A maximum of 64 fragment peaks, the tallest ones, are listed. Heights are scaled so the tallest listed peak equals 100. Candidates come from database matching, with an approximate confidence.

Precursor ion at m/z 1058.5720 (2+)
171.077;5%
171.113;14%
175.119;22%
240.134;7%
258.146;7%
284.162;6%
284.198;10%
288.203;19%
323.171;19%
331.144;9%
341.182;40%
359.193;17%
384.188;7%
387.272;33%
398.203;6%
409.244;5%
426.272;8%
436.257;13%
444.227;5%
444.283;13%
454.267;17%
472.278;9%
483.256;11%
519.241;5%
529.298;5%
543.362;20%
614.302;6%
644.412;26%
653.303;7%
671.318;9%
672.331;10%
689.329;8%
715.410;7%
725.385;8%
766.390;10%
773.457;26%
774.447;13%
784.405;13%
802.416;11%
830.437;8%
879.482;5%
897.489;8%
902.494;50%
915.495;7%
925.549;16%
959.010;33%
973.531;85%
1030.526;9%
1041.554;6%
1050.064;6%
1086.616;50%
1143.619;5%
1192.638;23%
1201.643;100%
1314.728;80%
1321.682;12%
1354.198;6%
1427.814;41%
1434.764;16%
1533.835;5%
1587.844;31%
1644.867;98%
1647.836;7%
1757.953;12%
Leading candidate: GISTLGC(cam)LLDLAEETGVVIR
Confidence: firm
Modifications: carbamidomethylation on C7
Calculated monoisotopic mass: 2115.1246 Da
Matched intensity: 76%
Bonds covered: 17 of 19
Precursor neutral mass: 2115.129 Da
Residues the ladder does not order: G1-I2, G16-V17
Fragment assignments:
171.077;5% (n/a)
171.113;14% (b_2)
175.119;22% (y_1)
240.134;7% (b_3-H2O)
258.146;7% (b_3)
284.162;6% (n/a)
284.198;10% (n/a)
288.203;19% (y_2)
323.171;19% (n/a)
331.144;9% (internal LGC(cam))
341.182;40% (b_4-H2O)
359.193;17% (b_4)
384.188;7% (n/a)
387.272;33% (y_3)
398.203;6% (n/a)
409.244;5% (n/a)
426.272;8% (n/a)
436.257;13% (n/a)
444.227;5% (internal LGC(cam)L)
444.283;13% (a_5)
454.267;17% (b_5-H2O)
472.278;9% (b_5)
483.256;11% (n/a)
519.241;5% (n/a)
529.298;5% (b_6)
543.362;20% (y_5)
614.302;6% (n/a)
644.412;26% (y_6)
653.303;7% (n/a)
671.318;9% (b_7-H2O)
672.331;10% (n/a)
689.329;8% (b_7)
715.410;7% (n/a)
725.385;8% (n/a)
766.390;10% (n/a)
773.457;26% (y_7)
774.447;13% (n/a)
784.405;13% (b_8-H2O)
802.416;11% (b_8)
830.437;8% (n/a)
879.482;5% (y_16++)
897.489;8% (b_9-H2O)
902.494;50% (y_8)
915.495;7% (b_9)
925.549;16% (n/a)
959.010;33% (n/a)
973.531;85% (y_9)
1030.526;9% (b_10)
1041.554;6% (n/a)
1050.064;6% (prec-NH3++)
1086.616;50% (y_10)
1143.619;5% (b_11)
1192.638;23% (n/a)
1201.643;100% (y_11)
1314.728;80% (y_12)
1321.682;12% (n/a)
1354.198;6% (n/a)
1427.814;41% (y_13)
1434.764;16% (n/a)
1533.835;5% (n/a)
1587.844;31% (y_14)
1644.867;98% (y_15)
1647.836;7% (n/a)
1757.953;12% (y_16)

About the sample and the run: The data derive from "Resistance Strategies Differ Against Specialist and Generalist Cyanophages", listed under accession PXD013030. Experimental condition: organism: Synechococcus; treatment: cyanophage infection. Cleavage enzyme: trypsin. Mass spectrometer Q Exactive, fragmentation HCD.